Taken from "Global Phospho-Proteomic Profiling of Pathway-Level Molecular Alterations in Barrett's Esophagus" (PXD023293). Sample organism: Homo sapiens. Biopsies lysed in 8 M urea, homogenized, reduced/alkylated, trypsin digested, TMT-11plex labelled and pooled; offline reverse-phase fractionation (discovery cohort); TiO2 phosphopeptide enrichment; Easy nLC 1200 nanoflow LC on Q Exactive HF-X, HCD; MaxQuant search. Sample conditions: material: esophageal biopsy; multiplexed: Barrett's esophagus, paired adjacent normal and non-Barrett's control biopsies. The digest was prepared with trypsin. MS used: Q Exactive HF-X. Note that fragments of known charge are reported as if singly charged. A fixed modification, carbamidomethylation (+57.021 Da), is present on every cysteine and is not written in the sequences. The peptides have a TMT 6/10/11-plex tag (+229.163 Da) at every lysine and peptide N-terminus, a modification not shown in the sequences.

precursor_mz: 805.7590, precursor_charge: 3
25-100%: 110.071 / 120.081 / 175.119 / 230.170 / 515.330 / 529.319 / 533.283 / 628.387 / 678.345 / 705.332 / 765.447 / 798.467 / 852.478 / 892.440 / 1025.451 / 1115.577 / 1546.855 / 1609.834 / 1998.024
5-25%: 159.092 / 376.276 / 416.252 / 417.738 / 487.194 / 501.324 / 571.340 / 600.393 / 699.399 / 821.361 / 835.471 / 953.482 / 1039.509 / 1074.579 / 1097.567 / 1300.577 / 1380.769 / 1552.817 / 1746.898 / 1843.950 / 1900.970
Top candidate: QNVQVFEFQLTSEEMK - 90%
Modifications: only the fixed ones; Calculated mass: 2414.2557 Da; Intensity explained: 17%; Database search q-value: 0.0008
Annotation: immonium F 120.081; whole tag 230.170; b5 798.467; b4 699.399; y1 376.276; b7 1074.579; b3 571.340; y6 953.482